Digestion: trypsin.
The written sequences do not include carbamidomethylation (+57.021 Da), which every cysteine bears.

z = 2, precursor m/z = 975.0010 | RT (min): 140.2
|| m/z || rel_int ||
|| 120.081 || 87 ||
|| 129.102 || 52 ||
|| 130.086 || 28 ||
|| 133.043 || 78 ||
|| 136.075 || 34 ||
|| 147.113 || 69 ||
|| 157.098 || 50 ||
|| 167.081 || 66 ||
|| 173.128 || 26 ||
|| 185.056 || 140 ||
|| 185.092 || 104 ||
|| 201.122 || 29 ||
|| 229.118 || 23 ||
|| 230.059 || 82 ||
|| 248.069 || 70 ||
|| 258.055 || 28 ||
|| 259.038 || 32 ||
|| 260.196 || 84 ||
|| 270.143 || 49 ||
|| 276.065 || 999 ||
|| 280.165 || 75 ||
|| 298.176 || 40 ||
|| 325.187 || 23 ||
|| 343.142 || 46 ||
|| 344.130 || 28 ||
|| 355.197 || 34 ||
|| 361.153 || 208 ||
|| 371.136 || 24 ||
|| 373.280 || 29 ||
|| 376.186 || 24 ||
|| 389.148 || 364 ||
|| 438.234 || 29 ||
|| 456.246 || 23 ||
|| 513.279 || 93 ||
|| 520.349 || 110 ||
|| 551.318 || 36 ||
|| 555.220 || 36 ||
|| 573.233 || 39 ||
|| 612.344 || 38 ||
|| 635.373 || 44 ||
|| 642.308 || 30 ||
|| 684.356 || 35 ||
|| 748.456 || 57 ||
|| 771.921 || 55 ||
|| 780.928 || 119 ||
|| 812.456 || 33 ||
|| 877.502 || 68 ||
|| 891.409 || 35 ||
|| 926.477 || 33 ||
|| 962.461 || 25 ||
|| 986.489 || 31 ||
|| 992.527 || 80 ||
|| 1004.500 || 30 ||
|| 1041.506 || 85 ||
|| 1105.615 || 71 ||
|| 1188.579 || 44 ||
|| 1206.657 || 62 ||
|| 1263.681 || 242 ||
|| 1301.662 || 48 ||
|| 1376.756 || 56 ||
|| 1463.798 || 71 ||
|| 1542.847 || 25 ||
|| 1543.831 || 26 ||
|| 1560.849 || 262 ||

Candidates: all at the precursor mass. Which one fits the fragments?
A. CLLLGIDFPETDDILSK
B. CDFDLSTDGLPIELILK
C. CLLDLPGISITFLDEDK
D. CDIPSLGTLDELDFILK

Result: D, CDIPSLGTLDELDFILK. Matched b and y ions stand at 1 for A, 4 for B, 1 for C and 18 for D.

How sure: 0.99
Assigned peaks: [(120.08, "imm F"), (129.10, "y1-H2O"), (130.09, "y1-NH3"), (133.04, "a1"), (147.11, "y1"), (157.10, "int PS-CO"), (167.08, "int PS-H2O"), (173.13, "int SL-CO"), (185.09, "int PS"), (201.12, "int SL"), (229.12, "int DI"), (248.07, "a2"), (258.06, "b2-H2O"), (260.20, "y2"), (276.07, "b2"), (280.17, "int IPS-H2O"), (298.18, "int IPS"), (355.20, "int PSLG"), (361.15, "a3"), (371.14, "b3-H2O"), (373.28, "y3"), (376.19, "int LDF"), (389.15, "b3"), (456.25, "int PSLGT"), (520.35, "y4"), (555.22, "b5-H2O"), (573.23, "b5"), (635.37, "y5"), (748.46, "y6"), (771.92, "y14-H2O^2"), (780.93, "y14^2"), (877.50, "y7"), (992.53, "y8"), (1105.62, "y9"), (1206.66, "y10"), (1263.68, "y11"), (1376.76, "y12"), (1463.80, "y13"), (1542.85, "y14-H2O"), (1543.83, "y14-NH3"), (1560.85, "y14")]